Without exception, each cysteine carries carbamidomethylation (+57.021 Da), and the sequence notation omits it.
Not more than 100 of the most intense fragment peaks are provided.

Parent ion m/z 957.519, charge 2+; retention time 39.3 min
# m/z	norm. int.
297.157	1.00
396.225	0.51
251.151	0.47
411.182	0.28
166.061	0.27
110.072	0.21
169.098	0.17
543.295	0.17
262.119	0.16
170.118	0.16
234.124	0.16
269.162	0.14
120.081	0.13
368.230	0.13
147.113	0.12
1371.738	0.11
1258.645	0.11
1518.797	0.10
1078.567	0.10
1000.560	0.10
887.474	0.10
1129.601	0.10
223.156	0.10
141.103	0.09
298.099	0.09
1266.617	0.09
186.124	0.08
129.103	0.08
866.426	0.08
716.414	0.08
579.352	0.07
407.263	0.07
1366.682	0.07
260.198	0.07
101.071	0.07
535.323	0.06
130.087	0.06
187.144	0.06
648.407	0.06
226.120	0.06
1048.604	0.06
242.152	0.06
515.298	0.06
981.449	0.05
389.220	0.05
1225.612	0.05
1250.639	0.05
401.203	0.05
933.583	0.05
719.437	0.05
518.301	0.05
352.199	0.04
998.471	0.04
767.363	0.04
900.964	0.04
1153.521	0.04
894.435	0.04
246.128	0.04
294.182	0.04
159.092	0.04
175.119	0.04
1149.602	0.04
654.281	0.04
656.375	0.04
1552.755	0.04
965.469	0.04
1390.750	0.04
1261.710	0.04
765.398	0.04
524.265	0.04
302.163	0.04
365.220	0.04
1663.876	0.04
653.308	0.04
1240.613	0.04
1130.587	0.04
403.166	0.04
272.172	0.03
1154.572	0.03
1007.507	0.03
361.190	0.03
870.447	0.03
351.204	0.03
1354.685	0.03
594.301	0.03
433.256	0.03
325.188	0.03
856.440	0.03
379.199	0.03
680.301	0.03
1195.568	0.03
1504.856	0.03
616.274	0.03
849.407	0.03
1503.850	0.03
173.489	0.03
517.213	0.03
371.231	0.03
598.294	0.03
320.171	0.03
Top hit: IHCLENVDK[hydroxyisobutyryl]ALQFLK [0.90]
Chemical formula: C86H140N22O25S; Explained intensity: 33%; Residues the ladder does not order: none
Annotation:
b2: 251.15
b3: 411.18
immonium H: 110.07
immonium F: 120.08
y1: 147.11
a2: 223.16
b10: 1266.62
y1-H2O: 129.10
b7: 866.43
y3: 407.26
y2: 260.20
immonium Q: 101.07
y4: 535.32
y1-NH3: 130.09
y5: 648.41
y8: 1048.60
b8: 981.45
LQF internal: 389.22
DK[hydroxyisobutyryl]A internal: 401.20
y7: 933.58
y6: 719.44
y4-NH3: 518.30
b6: 767.36
y14^2+: 900.96
y11: 1390.75
y10: 1261.71
b4: 524.27
y13: 1663.88
b5: 653.31
CLE internal: 403.17
b9: 1195.57
y12 isotope: 1504.86
b7-NH3: 849.41
y12: 1503.85
b9^2+: 598.29

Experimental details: Sampled organism(s): Mus musculus. The study examines how lactate accumulating during the ischemia stage of ischemic stroke affects brain injury through protein lysine lactylation. Label-free proteome and lactylproteome profiling compared mouse ischemic cortex from sham mice, mice after 6 h ischemia, and mice after 1.5 h ischemia plus 24 h reperfusion, with three replicates per group. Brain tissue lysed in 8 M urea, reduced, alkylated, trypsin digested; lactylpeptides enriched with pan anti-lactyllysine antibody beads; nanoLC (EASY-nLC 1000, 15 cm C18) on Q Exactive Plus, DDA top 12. Cleaved with trypsin. Spectra were acquired by HCD fragmentation; the instrument was Q Exactive Plus.